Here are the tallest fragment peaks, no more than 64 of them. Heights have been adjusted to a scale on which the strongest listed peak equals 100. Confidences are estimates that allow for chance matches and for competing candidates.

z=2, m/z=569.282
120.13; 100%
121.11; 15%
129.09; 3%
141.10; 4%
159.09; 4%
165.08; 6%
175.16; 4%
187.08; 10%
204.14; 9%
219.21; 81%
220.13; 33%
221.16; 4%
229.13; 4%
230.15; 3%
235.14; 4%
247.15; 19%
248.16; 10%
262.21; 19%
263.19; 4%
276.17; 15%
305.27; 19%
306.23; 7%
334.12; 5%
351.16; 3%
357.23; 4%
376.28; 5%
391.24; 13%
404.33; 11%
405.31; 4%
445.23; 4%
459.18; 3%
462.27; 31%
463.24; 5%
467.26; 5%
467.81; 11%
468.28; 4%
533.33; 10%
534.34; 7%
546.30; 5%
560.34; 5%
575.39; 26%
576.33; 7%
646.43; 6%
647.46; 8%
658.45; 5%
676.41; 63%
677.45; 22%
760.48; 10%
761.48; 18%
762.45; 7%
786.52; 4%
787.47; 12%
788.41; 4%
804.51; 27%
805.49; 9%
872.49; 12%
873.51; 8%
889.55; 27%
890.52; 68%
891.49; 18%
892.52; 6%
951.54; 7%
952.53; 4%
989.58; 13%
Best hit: ADFQTLAESR (99%)
Mods: none
Formula: C48H76N14O18
Monoisotopic mass: 1136.5462 Da
Bonds covered: 7 of 9
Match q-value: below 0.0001
Source protein: H(+)-transporting two-sector ATPase (Nmar_1700, A9A2R9)
Organism: Nitrosopumilus maritimus
Stretches of unproven order: A1-D2, L6-A7
Interpreted peaks: y1 (175.16), y2 (262.21), y3 (391.24), y5 (575.39), y6 (676.41), y7 (804.51), y8 (951.54), b2 (187.08), b3 (334.12), y7-H2O (786.52), y7-NH3 (787.47), b5-NH3 (546.30), a2 (159.09), y4 or b4 (462.27), precursor-H2O++ (560.34), Imm-F (120.13), y5 M+1 (576.33), y6 M+1 (677.45), y7-NH3 M+1 (788.41), y7 M+1 (805.49), y8 M+1 (952.53)

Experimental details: The sample originates from Nitrosopumilus maritimus SCM1. The sample: strain: SCM1; material: whole cells; medium: trace metal clean medium with 1 mM ammonia. Proteins were subjected to digestion with trypsin. Acquisition instrument: Orbitrap Fusion. Low-resolution MS/MS; allow 0.5 m/z on fragment masses.